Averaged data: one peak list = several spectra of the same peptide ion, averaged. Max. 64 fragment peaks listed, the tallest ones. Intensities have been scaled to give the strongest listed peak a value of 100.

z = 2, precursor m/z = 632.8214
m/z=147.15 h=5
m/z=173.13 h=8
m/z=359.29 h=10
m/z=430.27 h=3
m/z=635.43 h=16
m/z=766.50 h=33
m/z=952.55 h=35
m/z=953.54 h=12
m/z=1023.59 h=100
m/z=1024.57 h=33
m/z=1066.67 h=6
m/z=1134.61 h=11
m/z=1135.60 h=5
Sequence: LQAADMFELAR
Conf.: 99%
Alternatives: none close
Chemical formula: C55H89N15O17S | Bonds covered: 5 of 10
Assignments:
m/z=147.15 h=5 ion=?
m/z=173.13 h=8 ion=?
m/z=359.29 h=10 ion=y3
m/z=430.27 h=3 ion=?
m/z=635.43 h=16 ion=y5
m/z=766.50 h=33 ion=y6
m/z=952.55 h=35 ion=y8
m/z=953.54 h=12 ion=y8 iso1
m/z=1023.59 h=100 ion=y9
m/z=1024.57 h=33 ion=y9 iso1
m/z=1066.67 h=6 ion=?
m/z=1134.61 h=11 ion=y10-NH3
m/z=1135.60 h=5 ion=y10-NH3 iso1

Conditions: The origin of the sample is Zea mays. Fragmentation used: HCD. Fragment m/z values are accurate only to about 0.5.